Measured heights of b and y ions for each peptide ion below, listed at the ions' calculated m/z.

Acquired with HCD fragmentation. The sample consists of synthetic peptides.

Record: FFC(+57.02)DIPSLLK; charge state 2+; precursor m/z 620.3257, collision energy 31
<peaks>
147.113,19 <y1>
260.197,11 <y2>
295.144,25 <b2>
455.175,5 <b3>
473.257,17 <y8^2+>
546.792,15 <y9^2+>
557.366,64 <y5>
570.202,9 <b4>
670.450,26 <y6>
785.477,40 <y7>
945.507,100 <y8>
1092.576,13 <y9>
</peaks>

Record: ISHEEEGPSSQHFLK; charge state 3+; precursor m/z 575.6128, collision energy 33
<peaks>
147.113,100 <y1>
201.123,41 <b2>
204.136,9 <y3^2+>
260.197,32 <y2>
338.182,24 <b3>
380.211,16 <y6^2+>
407.265,29 <y3>
467.225,23 <b4>
472.253,44 <y8^2+>
483.712,10 <b9^2+>
500.764,39 <y9^2+>
544.324,24 <y4>
565.285,22 <y10^2+>
596.267,28 <b5>
659.787,31 <b12^2+>
694.328,36 <y12^2+>
725.310,26 <b6>
733.321,30 <b13^2+>
759.415,47 <y6>
762.857,28 <y13^2+>
782.332,66 <b7>
789.863,22 <b14^2+>
806.374,50 <y14^2+>
846.447,52 <y7>
943.500,19 <y8>
966.416,14 <b9>
</peaks>

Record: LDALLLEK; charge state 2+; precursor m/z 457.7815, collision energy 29
<peaks>
147.113,12 <y1>
229.118,65 <b2>
276.155,24 <y2>
300.155,39 <b3>
343.726,1 <y6^2+>
389.239,33 <y3>
413.239,25 <b4>
502.324,41 <y4>
526.324,9 <b5>
615.408,26 <y5>
686.445,93 <y6>
801.472,100 <y7>
</peaks>

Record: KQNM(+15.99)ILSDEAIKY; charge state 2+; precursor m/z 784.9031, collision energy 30
<peaks>
182.081,11 <y1>
257.161,4 <b2>
310.176,100 <y2>
423.260,10 <y3>
473.737,3 <b8^2+>
494.297,6 <y4>
518.239,4 <b4>
538.258,11 <b9^2+>
573.777,7 <b10^2+>
623.340,10 <y5>
631.323,11 <b5>
720.856,3 <y12^2+>
738.367,6 <y6>
744.407,23 <b6>
825.399,10 <y7>
831.439,5 <b7>
938.483,11 <y8>
946.466,14 <b8>
1051.567,6 <y9>
1075.509,12 <b9>
1146.546,43 <b10>
1259.630,38 <b11>
1312.645,7 <y11>
</peaks>

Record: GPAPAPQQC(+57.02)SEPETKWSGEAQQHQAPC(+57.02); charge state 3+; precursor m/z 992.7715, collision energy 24
<peaks>
155.081,16 <b2>
179.048,4 <y1>
226.119,23 <b3>
276.101,100 <y2>
323.171,5 <b4>
347.138,13 <y3>
394.208,43 <b5>
475.197,4 <y4>
612.256,6 <y5>
619.320,4 <b7>
699.796,3 <y12^2+>
740.314,3 <y6>
763.844,3 <y13^2+>
789.865,6 <b15^2+>
814.368,11 <y14^2+>
868.373,5 <y7>
882.904,9 <b16^2+>
907.409,6 <b9>
926.420,3 <b17^2+>
927.415,23 <y16^2+>
939.410,8 <y8>
1019.452,5 <b19^2+>
1054.971,2 <b20^2+>
1119.000,3 <b21^2+>
1123.484,18 <b11>
1125.474,11 <y10>
1179.497,6 <y20^2+>
1183.029,4 <b22^2+>
1212.506,14 <y11>
1243.527,3 <y21^2+>
1251.559,4 <b23^2+>
1292.053,51 <y22^2+>
1315.588,13 <b24^2+>
1327.572,5 <y23^2+>
1349.579,3 <b13>
1351.107,48 <b25^2+>
1376.098,28 <y24^2+>
1398.586,13 <y12>
1411.616,8 <y25^2+>
1450.627,4 <b14>
1578.722,3 <b15>
</peaks>

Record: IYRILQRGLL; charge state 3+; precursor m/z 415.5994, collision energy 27
<peaks>
132.102,8 <y1>
217.132,1 <b3^2+>
245.186,1 <y2>
433.256,1 <b3>
458.309,1 <y4>
472.295,1 <b7^2+>
484.822,14 <y8^2+>
500.806,5 <b8^2+>
546.340,2 <b4>
557.348,8 <b9^2+>
566.353,100 <y9^2+>
586.367,5 <y5>
699.451,2 <y6>
812.535,2 <y7>
</peaks>

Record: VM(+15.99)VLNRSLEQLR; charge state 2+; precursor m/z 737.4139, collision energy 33
<peaks>
175.119,100 <y1>
247.111,36 <b2>
288.203,19 <y2>
346.180,24 <b3>
416.262,50 <y3>
508.286,10 <y8^2+>
545.304,13 <y4>
614.362,29 <y10^2+>
658.388,20 <y5>
729.408,23 <b6>
745.420,46 <y6>
1058.566,30 <b9>
1186.625,10 <b10>
1299.709,15 <b11>
</peaks>

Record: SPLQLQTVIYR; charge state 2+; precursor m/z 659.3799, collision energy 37
<peaks>
175.119,27 <y1>
185.092,56 <b2>
298.176,26 <b3>
338.182,16 <y2>
426.235,24 <b4>
451.266,16 <y3>
539.319,5 <b5>
550.335,14 <y4>
615.864,3 <y10^2+>
651.382,40 <y5>
667.377,1 <b6>
779.441,76 <y6>
892.525,100 <y7>
1020.584,75 <y8>
1133.668,39 <y9>
1143.641,2 <b10>
</peaks>

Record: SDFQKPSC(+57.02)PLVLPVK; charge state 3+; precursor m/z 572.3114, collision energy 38
<peaks>
147.113,32 <y1>
203.066,26 <b2>
246.181,9 <y2>
343.234,100 <y3>
350.135,7 <b3>
383.265,9 <y7^2+>
456.318,34 <y4>
478.193,5 <b4>
555.386,21 <y5>
606.288,2 <b5>
619.370,5 <y11^2+>
668.471,13 <y6>
703.341,4 <b6>
765.523,33 <y7>
790.373,2 <b7>
925.554,1 <y8>
950.404,5 <b8>
1012.586,3 <y9>
1109.639,16 <y10>
1237.734,1 <y11>
</peaks>

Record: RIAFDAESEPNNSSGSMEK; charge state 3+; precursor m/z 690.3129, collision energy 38
<peaks>
147.113,24 <y1>
276.155,4 <y2>
341.230,8 <b3>
407.196,10 <y3>
488.298,15 <b4>
494.228,4 <y4>
525.730,14 <y10^2+>
551.249,17 <y5>
603.325,100 <b5>
638.281,25 <y6>
674.362,52 <b6>
725.313,25 <y7>
803.405,43 <b7>
839.356,24 <y8>
890.437,21 <b8>
953.399,20 <y9>
1019.479,45 <b9>
1050.452,44 <y10>
</peaks>

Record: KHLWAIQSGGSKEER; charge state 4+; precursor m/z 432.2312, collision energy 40
<peaks>
127.087,4 <b3^3+>
175.119,100 <y1>
266.161,9 <b2>
281.153,3 <y4^2+>
304.162,13 <y2>
318.684,3 <b5^2+>
324.669,3 <y5^2+>
353.180,4 <y6^2+>
379.245,6 <b3>
381.691,15 <y7^2+>
425.207,14 <y8^2+>
433.204,22 <y3>
561.299,12 <y4>
565.325,3 <b4>
636.362,10 <b5>
648.331,6 <y5>
705.353,7 <y6>
762.374,11 <y7>
849.406,13 <y8>
</peaks>

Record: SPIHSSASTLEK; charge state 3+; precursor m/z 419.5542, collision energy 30
<peaks>
147.113,100 <y1>
185.092,28 <b2>
245.647,9 <y4^2+>
261.637,19 <b5^2+>
276.155,35 <y2>
389.239,33 <y3>
434.712,8 <b9^2+>
435.235,22 <b4>
480.243,79 <y9^2+>
490.287,38 <y4>
536.785,35 <y10^2+>
577.319,80 <y5>
585.312,57 <y11^2+>
648.356,39 <y6>
735.388,24 <y7>
822.420,61 <y8>
959.479,23 <y9>
</peaks>

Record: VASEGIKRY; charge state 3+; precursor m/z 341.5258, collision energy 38
<peaks>
171.113,6 <b2>
182.081,3 <y1>
290.184,4 <y4^2+>
318.695,17 <y5^2+>
338.182,16 <y2>
383.216,4 <y6^2+>
426.732,13 <y7^2+>
462.251,3 <y8^2+>
466.277,47 <y3>
579.361,12 <y4>
636.383,100 <y5>
765.425,32 <y6>
852.457,13 <y7>
</peaks>

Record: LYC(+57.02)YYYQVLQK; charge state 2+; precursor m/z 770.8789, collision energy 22
<peaks>
147.113,15 <y1>
275.171,18 <y2>
277.155,41 <b2>
388.255,24 <y3>
437.185,59 <b3>
487.324,16 <y4>
552.790,1 <y8^2+>
600.249,13 <b4>
615.382,20 <y5>
632.805,100 <y9^2+>
714.337,23 <y10^2+>
763.312,15 <b5>
778.446,56 <y6>
926.375,7 <b6>
941.509,63 <y7>
1054.434,6 <b7>
1104.572,69 <y8>
1153.502,12 <b8>
1264.603,76 <y9>
1266.586,8 <b9>
1394.645,5 <b10>
1427.666,3 <y10>
</peaks>